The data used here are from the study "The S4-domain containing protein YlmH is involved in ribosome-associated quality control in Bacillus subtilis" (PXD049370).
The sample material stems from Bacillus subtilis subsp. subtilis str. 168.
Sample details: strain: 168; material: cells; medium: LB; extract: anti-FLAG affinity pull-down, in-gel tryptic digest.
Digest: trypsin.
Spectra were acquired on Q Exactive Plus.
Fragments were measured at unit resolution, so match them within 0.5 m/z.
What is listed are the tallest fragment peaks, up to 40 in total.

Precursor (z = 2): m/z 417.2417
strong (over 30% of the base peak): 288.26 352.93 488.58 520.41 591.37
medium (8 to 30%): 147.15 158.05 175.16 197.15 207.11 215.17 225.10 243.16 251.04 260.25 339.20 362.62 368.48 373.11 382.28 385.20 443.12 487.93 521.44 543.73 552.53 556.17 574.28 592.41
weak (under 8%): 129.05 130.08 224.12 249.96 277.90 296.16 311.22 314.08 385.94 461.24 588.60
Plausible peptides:
* [Delta:H(2)C(2)]-ESAFLLK, 75%
Measured neutral mass: 832.469 Da
Fragment assignments:
- 129.05: y1-18
- 130.08: y1-17
- 147.15: y1
- 215.17: a2
- 225.10: b2-18
- 243.16: b2
- 260.25: y2
- 296.16: b3-18
- 314.08: b3
- 461.24: b4
- 520.41: y4
- 521.44: y4+i
- 574.28: b5
- 591.37: y5
- 592.41: y5+i